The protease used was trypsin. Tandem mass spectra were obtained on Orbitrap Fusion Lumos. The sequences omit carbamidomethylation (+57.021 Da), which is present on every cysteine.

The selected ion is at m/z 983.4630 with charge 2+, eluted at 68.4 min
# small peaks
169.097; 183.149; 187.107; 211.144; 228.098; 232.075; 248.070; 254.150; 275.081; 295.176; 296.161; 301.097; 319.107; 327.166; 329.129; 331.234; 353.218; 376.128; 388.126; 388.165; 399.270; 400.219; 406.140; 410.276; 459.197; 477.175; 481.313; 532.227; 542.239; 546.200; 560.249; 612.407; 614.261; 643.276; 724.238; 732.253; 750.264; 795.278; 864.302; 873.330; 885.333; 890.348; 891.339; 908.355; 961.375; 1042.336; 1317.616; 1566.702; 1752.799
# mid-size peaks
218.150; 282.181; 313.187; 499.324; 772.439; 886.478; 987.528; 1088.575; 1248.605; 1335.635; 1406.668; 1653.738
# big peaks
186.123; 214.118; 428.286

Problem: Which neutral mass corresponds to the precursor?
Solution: Neutral mass: 1964.911 Da; formula: (m/z − 1.00728) × 2.

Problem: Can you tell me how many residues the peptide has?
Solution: Residues: 18.

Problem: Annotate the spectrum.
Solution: y2 (218.150), y3 (331.234), y4 (428.286), y5 (499.324), y6 (612.407), y7 (772.439), y8 (886.478), y9 (987.528), y10 (1088.575), y11 (1248.605), y12 (1335.635), y13 (1406.668), y14 (1566.702), y15 (1653.738), y16 (1752.799), b2 (214.118), b3 (313.187), b4 (400.219), b5 (560.249), y4-H2O (410.276), y12-H2O (1317.616), b3-H2O (295.176), b3-NH3 (296.161), b5-H2O (542.239), b6-NH3 (614.261), a2 (186.123), internal AP (169.097), internal PL-CO (183.149), internal VS (187.107), internal PL (211.144), internal CA (232.075), internal SC (248.070), internal NC (275.081), internal LAP (282.181), internal SCA-H2O (301.097), internal SCA (319.107), internal APLA (353.218), internal TNC (376.128), internal NCL (388.165), internal SCAS (406.140), internal CTTN (477.175)

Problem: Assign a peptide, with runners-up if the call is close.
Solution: NVVSCASCTTNCLAPLAK
Match probability: 0.99

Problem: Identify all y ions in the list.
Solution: y2, y3, y4, y5, y6, y7, y8, y9, y10, y11, y12, y13, y14, y15 and y16.

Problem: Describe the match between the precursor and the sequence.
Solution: Error -0.2 ppm vs. calculated m/z 983.4632.

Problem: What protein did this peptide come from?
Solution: Glyceraldehyde-3-phosphate dehydrogenase (g.32510, A0A1B6ENF3, Cuerna arida), residues 200 to 217 (shared; other genes: 1).